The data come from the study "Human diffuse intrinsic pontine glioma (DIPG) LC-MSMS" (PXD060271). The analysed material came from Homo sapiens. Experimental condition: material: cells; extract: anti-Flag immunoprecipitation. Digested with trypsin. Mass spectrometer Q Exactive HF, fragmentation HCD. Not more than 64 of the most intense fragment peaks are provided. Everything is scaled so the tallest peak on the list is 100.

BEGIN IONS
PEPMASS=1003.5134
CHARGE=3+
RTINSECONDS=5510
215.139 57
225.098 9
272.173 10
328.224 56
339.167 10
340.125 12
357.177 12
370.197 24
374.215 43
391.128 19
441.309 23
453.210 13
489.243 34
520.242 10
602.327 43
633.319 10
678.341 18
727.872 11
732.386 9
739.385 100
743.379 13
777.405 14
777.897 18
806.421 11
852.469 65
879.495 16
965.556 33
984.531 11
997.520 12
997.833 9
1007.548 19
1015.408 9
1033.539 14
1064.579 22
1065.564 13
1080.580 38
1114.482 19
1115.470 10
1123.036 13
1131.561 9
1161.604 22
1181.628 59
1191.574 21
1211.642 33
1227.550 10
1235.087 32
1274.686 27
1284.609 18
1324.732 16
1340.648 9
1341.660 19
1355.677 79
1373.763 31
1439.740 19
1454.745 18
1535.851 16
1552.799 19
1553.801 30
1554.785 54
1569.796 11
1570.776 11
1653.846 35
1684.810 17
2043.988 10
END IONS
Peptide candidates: {"TLLIVSHDQGFLDDVC[Propionamide]TDIIHLDAQR": "90%"}
Theoretical neutral mass: 3007.5073 Da
Error: +3.7 ppm
Cleavages seen: 22 of 25
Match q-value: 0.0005
Observed mass: 3007.518 Da
Residues the ladder does not order: T1-L2, A24-R26
Peak assignments: 215.139 is b2 | 225.098 is int. SH | 328.224 is b3 | 340.125 is int. SHD | 370.197 is y6²⁺ | 374.215 is y3 | 391.128 is int. C[Propionamide]TD | 441.309 is b4 | 489.243 is y4 | 602.327 is y5 | 678.341 is y11²⁺ | 727.872 is y12²⁺ | 739.385 is y6 | 777.897 is b14²⁺ | 852.469 is y7 | 879.495 is b8 | 965.556 is y8 | 997.520 is p-H2O³⁺ | 997.833 is p-NH3³⁺ | 1007.548 is b9 | 1064.579 is b10 | 1080.580 is y9 | 1123.036 is y19²⁺ | 1181.628 is y10 | 1191.574 is y20²⁺ | 1211.642 is b11 | 1235.087 is y21²⁺ | 1284.609 is y22²⁺ | 1324.732 is b12 | 1355.677 is y11 | 1439.740 is b13 | 1454.745 is y12 | 1554.785 is b14 | 1653.846 is b15 | 1684.810 is y14 | 2043.988 is b18